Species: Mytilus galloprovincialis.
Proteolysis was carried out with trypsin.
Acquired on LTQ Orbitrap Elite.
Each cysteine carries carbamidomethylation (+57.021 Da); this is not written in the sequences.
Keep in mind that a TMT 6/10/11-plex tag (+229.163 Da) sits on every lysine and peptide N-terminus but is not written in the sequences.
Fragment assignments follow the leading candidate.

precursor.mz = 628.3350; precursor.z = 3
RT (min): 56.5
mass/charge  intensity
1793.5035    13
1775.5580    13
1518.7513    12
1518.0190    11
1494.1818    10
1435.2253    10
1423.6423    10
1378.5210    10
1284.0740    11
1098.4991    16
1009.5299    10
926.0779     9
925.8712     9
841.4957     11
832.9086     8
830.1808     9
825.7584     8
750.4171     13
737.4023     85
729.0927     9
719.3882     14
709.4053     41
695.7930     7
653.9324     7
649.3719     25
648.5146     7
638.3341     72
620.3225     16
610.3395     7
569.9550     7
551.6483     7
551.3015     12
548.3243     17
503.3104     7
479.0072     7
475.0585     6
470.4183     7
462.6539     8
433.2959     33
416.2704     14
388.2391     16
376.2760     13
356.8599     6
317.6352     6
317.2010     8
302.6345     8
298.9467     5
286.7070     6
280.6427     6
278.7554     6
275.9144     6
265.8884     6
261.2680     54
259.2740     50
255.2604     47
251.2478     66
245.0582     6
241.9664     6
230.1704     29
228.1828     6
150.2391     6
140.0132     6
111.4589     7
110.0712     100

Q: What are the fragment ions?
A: {"376.28": "y1", "433.30": "y2", "548.32": "y3", "649.37": "y4", "750.42": "y5", "1009.53": "y8", "388.24": "b2", "551.30": "b3", "638.33": "b4", "737.40": "b5", "416.27": "y2-17", "620.32": "b4-18", "719.39": "b5-18", "610.34": "a4", "709.41": "a5", "110.07": "H immonium", "230.17": "intact tag"}

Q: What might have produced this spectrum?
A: ASYSVHGTTTTN[Deamidated]GK (98%)

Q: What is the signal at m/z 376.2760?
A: It is y1 at m/z 376.2760: the last residue (K), charge 1+.

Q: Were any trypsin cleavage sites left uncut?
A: No.

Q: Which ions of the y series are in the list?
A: y1, y2, y3, y4, y5 and y8.